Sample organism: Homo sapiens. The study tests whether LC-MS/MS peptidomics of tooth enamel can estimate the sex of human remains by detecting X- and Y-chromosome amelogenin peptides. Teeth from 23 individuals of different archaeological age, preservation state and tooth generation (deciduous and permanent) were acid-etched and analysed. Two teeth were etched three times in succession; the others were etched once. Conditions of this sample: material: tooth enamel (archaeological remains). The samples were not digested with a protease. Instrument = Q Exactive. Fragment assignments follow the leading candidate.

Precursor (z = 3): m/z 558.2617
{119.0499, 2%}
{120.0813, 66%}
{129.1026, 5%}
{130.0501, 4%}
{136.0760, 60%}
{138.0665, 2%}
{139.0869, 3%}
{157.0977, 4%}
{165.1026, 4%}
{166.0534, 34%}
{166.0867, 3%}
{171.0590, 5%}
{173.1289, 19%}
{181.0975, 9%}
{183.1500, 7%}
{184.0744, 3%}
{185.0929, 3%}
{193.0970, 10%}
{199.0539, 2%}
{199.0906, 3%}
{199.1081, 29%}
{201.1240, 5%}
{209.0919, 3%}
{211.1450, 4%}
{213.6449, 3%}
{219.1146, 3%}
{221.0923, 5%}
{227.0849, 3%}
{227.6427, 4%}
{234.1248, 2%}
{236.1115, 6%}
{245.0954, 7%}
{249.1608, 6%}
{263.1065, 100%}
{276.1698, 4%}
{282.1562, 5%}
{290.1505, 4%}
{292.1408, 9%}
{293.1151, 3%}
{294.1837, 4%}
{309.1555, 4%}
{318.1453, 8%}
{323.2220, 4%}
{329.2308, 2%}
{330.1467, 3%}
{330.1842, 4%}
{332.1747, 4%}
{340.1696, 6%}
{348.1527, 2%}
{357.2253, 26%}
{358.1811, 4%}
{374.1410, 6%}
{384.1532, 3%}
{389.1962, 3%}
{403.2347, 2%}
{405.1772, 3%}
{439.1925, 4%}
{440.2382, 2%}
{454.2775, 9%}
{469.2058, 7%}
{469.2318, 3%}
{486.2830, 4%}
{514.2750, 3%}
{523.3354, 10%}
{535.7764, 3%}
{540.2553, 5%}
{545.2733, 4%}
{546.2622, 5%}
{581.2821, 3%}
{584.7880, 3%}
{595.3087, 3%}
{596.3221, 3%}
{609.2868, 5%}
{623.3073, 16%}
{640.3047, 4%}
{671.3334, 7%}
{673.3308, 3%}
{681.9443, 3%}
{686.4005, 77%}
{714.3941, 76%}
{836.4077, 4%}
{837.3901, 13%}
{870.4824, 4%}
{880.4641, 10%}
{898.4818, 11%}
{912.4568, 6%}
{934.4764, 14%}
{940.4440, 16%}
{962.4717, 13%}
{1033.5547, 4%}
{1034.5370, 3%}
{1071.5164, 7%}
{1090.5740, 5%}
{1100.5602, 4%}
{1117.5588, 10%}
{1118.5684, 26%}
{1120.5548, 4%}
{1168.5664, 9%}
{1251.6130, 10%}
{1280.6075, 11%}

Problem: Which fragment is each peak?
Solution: 263.1065 y2, 686.4005 a6, 714.3941 b6, 136.0760 immonium Y, 166.0534 y1, 199.1081 y2-CH4SO, 357.2253 b3, 1118.5684 b10, 173.1289 a2, 898.4818 b8, 193.0970 int YG-CO, 880.4641 b8-H2O, 454.2775 b4, 245.0954 y2-H2O, 374.1410 y3-H2O, 201.1240 b2, 1090.5740 a10, 221.0923 int YG, 276.1698 b5^2, 157.0977 int PS-CO, 870.4824 a8, 227.6427 b4^2, 1100.5602 b10-H2O, 405.1772 int PSYG, 384.1532 int YGY, 514.2750 int RPPY, 185.0929 int PS, 293.1151 int YE, 329.2308 a3

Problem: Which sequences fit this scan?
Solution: SIRPPYPSYGYEPM(+15.99) (prob. 99%)

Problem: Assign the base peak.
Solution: The peak at m/z 263.1065 is the ion y2, which here means the last 2 residues (PM), charge 1+.